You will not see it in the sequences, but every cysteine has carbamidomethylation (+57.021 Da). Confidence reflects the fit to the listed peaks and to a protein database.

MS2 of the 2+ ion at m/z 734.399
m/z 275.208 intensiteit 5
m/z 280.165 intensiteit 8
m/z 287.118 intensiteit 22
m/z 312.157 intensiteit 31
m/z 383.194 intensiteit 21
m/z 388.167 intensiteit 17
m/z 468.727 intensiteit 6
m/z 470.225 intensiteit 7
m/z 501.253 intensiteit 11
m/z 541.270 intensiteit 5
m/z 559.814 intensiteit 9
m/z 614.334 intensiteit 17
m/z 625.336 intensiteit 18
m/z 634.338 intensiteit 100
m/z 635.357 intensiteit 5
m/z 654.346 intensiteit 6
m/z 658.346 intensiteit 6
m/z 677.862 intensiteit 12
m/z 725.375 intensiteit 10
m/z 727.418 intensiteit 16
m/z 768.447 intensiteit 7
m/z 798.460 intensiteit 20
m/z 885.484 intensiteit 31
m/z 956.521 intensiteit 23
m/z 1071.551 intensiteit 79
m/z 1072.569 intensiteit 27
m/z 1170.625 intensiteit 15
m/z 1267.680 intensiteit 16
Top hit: LSPVDASALLLTHM
Certainty: 99%
Chemical formula: C65H110N16O20S | Calculated monoisotopic mass: 1466.7803 Da | Bonds covered: 12 of 13 | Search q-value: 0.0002 | From protein: Heat shock protein 70 family protein (MXAN_5323, Q1D1K0)
Peak labels:
- 280.165: b3-H2O+
- 287.118: y2+
- 312.157: internal PVD
- 383.194: internal PVDA
- 388.167: y3+
- 470.225: internal PVDAS
- 501.253: y4+
- 614.334: y5+
- 625.336: y12-H2O++
- 634.338: y12++
- 677.862: y13++
- 727.418: y6+
- 798.460: y7+
- 885.484: y8+
- 956.521: y9+
- 1071.551: y10+
- 1170.625: y11+
- 1267.680: y12+

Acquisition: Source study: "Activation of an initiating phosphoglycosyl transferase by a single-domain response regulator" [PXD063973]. Species of origin: Myxococcus xanthus DK 1622. Conditions of this sample: strain: DK1622 background; material: cells. The protease used was trypsin. Tandem mass spectra were obtained on Orbitrap Exploris 480 by means of HCD fragmentation.